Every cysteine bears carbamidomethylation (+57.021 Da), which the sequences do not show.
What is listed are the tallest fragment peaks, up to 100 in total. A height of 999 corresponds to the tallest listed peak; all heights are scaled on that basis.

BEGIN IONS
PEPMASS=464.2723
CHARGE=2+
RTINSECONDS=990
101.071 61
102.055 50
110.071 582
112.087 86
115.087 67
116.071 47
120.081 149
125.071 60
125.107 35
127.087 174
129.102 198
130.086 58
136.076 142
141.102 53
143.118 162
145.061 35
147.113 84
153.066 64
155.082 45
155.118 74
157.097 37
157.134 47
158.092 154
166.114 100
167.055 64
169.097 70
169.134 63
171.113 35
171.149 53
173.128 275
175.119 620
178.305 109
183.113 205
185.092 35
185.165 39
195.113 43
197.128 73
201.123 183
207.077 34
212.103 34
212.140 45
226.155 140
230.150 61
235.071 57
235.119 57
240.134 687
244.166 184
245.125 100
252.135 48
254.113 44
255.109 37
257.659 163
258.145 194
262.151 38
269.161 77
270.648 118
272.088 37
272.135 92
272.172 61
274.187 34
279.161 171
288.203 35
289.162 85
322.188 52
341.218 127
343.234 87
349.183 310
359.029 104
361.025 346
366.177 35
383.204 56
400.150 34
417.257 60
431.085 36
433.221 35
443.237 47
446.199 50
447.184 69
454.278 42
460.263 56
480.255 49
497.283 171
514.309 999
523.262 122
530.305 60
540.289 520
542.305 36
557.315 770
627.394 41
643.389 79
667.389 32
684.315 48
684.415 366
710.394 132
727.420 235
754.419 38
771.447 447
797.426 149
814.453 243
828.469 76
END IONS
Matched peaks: {"175.119": "y1", "289.162": "y2", "460.263": "y3", "557.315": "y4", "279.161": "y4^2", "727.420": "y6", "814.453": "y7", "201.123": "b2", "258.145": "b3", "158.092": "y1-NH3", "272.135": "y2-NH3", "443.237": "y3-NH3", "540.289": "y4-NH3", "270.648": "y4-NH3^2", "710.394": "y6-NH3", "797.426": "y7-NH3", "183.113": "b2-H2O", "240.134": "b3-H2O", "173.128": "a2", "230.150": "a3", "383.204": "int. PK[Carbamyl]N", "112.087": "imm(R-NH3)"}
Best candidate: LSGLPK[Carbamyl]NR
Match confidence: 90%
Monoisotopic mass: 926.5298 Da
Precursor mass error: +0.3 ppm
Intensity explained: 39%
Bond coverage: 7 of 7
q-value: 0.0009
Order taken from the database: none

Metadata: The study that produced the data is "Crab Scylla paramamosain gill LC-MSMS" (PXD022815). Sample origin: Scylla paramamosain. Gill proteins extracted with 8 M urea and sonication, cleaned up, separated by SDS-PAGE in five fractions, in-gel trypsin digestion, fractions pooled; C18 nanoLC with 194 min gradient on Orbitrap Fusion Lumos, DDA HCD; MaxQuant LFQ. Protease used: trypsin. For these measurements the instrument was Orbitrap Fusion Lumos and fragmentation was done by HCD.